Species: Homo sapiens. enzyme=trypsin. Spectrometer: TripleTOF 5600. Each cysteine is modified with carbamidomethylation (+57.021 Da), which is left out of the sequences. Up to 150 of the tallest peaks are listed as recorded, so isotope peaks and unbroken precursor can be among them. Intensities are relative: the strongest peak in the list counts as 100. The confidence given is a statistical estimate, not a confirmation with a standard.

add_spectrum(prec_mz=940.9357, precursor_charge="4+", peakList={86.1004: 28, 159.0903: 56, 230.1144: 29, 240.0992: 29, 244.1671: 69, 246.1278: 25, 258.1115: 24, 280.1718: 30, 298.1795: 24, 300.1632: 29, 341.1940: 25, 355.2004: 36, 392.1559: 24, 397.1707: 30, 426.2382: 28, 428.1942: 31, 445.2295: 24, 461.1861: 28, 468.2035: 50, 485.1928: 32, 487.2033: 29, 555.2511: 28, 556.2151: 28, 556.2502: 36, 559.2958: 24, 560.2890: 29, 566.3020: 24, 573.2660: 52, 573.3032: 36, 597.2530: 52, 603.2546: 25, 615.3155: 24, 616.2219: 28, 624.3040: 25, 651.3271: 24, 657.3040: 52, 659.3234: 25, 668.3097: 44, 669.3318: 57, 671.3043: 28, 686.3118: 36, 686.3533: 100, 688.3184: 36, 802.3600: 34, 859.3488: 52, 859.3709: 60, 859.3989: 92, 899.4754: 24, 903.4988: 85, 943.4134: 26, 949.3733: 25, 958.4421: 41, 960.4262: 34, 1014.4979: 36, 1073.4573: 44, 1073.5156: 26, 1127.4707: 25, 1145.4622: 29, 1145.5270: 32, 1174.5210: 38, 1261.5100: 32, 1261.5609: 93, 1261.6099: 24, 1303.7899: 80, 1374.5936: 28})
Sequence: QQSTGAIPVTQACLMEDIEQWLSTDVGNDAEEPK
Confidence: probable, 90%
Calculated mass: 3759.7244 Da | Matched intensity: 42% | Bonds covered: 10 of 33 | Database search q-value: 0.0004 | Protein match: Target of Myb1 membrane trafficking protein (TOM1, O60784) | Residues: 403-436 | Precursor neutral mass: 3759.714 Da | Stretches of unproven order: Q1-A6, P8-L22, D29-E32, P33-K34
Assigned peaks:
y2	244.1671
y6	688.3184
y7	802.3600
y8	859.3709
y9	958.4421
y10	1073.4573
y11	1174.5210
y12	1261.5609
b6	573.2660
b7	686.3533
y3-H2O	355.2004
y6-NH3	671.3043
b2-NH3	240.0992
b5-NH3	485.1928
b6-H2O	555.2511
b7-NH3	669.3318
int(TGA)	230.1144
int(PVT)	298.1795
int(PVTQ)	426.2382
int(TQAC)	461.1861
int(EDIE)	487.2033
int(PVTQAC)	657.3040
imm W	159.0903